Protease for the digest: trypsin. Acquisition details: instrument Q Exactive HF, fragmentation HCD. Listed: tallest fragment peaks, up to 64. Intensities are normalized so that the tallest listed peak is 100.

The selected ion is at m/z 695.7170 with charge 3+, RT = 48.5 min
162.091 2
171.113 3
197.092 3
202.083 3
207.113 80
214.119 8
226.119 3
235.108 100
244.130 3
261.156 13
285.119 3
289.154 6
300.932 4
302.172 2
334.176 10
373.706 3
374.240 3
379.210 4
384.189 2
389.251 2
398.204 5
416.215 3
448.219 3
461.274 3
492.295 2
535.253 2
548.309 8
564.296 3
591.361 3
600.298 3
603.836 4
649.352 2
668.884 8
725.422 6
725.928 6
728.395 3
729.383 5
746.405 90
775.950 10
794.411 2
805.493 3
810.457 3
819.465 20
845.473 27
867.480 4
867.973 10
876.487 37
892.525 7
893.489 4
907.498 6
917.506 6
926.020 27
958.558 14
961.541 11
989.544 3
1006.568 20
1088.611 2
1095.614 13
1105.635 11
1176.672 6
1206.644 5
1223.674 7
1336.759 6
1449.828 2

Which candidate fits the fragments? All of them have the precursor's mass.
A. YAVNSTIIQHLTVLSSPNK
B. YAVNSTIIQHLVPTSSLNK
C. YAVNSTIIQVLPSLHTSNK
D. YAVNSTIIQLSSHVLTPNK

Option B: YAVNSTIIQHLVPTSSLNK. Matched b and y ion counts: 20 for A, 24 for B, 17 for C and 17 for D.

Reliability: 99%
What each peak is: 261.156 (y2) | 374.240 (y3) | 461.274 (y4) | 548.309 (y5) | 649.352 (y6) | 746.405 (y7) | 373.706 (y7 2+) | 845.473 (y8) | 958.558 (y9) | 1095.614 (y10) | 1223.674 (y11) | 1336.759 (y12) | 668.884 (y12 2+) | 725.422 (y13 2+) | 775.950 (y14 2+) | 819.465 (y15 2+) | 876.487 (y16 2+) | 926.020 (y17 2+) | 961.541 (y18 2+) | 235.108 (b2) | 334.176 (b3) | 448.219 (b4) | 535.253 (b5) | 564.296 (b10 2+) | 244.130 (y2-NH3) | 728.395 (y7-H2O) | 729.383 (y7-NH3) | 1206.644 (y11-NH3) | 810.457 (y15-H2O 2+) | 867.480 (y16-H2O 2+) | 867.973 (y16-NH3 2+) | 917.506 (y17-NH3 2+) | 207.113 (a2) | 171.113 (int AV) | 202.083 (int NS) | 214.119 (int VN) | 302.172 (int STI) | 379.210 (int IQH) | 416.215 (int NSTI) | 492.295 (int IIQH) | 600.298 (int PTSSLN) | 725.928 (y13 2+ iso1)